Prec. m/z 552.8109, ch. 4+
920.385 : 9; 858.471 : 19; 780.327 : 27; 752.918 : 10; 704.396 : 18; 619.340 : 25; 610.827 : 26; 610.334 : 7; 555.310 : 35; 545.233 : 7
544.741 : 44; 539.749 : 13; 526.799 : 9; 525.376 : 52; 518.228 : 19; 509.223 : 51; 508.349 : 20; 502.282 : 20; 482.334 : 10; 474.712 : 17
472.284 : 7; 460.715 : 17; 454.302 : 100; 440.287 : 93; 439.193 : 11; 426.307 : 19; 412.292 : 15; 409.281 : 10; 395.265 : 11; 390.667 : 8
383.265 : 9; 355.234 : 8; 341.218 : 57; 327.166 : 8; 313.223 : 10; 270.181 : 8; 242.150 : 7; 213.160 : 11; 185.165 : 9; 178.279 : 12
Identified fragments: y10++ at 526.799, y11++ at 555.310, y12++ at 619.340, y15++ at 752.918, y15+++ at 502.282, b6 at 704.396, b8 at 858.471, y12-NH3++ at 610.827
First choice: IDKSIFPGIQGGPLM[Oxidation]HVIAAK
Probability correct: 90%
Could also be: none found
Calculated monoisotopic mass: 2207.2136 Da
Precursor error: +0.4 ppm
Protein match: Serine hydroxymethyltransferase (glyA, P39148)
Protein positions: 246-266
Protein's organism: Bacillus subtilis
Neutral mass: 2207.214 Da

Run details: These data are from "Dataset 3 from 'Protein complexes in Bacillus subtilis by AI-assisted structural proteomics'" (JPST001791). The sample analysed here came from Bacillus subtilis subsp. subtilis str. 168. Experimental condition: strain: 168; material: cells, soluble proteome; treatment: in-cell crosslinking with DSSO; extract: crosslinked peptides enriched by cation exchange and size exclusion chromatography. The enzyme used for digestion was trypsin. Tandem mass spectra were obtained on Orbitrap Fusion Lumos.